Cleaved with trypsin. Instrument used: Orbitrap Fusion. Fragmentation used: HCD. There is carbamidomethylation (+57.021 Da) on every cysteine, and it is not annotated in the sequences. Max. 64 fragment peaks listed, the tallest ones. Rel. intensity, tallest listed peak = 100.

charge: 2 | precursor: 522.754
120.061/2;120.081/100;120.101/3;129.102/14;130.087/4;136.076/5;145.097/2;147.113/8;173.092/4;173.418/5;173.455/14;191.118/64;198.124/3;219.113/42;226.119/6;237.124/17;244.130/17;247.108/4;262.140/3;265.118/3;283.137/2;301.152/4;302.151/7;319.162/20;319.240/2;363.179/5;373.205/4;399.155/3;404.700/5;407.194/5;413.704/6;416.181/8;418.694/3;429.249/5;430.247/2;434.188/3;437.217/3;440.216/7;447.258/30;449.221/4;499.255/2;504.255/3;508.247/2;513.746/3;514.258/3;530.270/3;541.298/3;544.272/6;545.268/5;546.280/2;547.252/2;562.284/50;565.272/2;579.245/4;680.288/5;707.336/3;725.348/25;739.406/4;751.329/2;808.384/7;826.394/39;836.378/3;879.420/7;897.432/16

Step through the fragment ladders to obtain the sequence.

The 2+ precursor at m/z 522.754 corresponds to a neutral mass of 1043.493 Da.

We read the y series from the C-terminus, starting from water plus a proton (19.018):
y1 147.113: +128.095 = K
y2 262.140: +115.027 = D
y3 319.162: +57.022 = G
y4 447.258: +128.096 = K
y5 562.284: +115.026 = a gap consistent with D
y6 725.348: +163.064 = Y
y7 826.394: +101.046 = T
y8 897.432: +71.038 = A
Beyond the last y ion, up to the whole peptide (MH+): 147.07 = F

The steps fix FATY(115.026 Da)KGDK, where a mass stands for residues that they leave open.

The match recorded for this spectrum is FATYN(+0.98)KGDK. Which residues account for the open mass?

N(+0.98) weighs 115.027, for the gap of 115.026.
The peptide's calculated mass is 1043.492 Da.

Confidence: 99%
Assigned peaks: y1 = 147.113, y2 = 262.140, y3 = 319.162, y4 = 447.258, y5 = 562.284, y6 = 725.348, y6^2+ = 363.179, y7 = 826.394, y7^2+ = 413.704, y8 = 897.432, y8^2+ = 449.221, b2 = 219.113, y1-H2O = 129.102, y1-NH3 = 130.087, y2-H2O = 244.130, y3-H2O = 301.152, y4-H2O = 429.249, y5-H2O = 544.272, y6-H2O = 707.336, y7-H2O = 808.384, y7-H2O^2+ = 404.700, y8-H2O = 879.420, y8-H2O^2+ = 440.216, b3-H2O = 302.151, a2 = 191.118, precursor-H2O^2+ = 513.746, internal AT-CO = 145.097, internal AT = 173.092, internal TY-CO = 237.124, internal TY-H2O = 247.108, internal TY = 265.118, internal YN(+0.98)K = 407.194, internal N(+0.98)KGD = 416.181, imm. F = 120.081, imm. Y = 136.076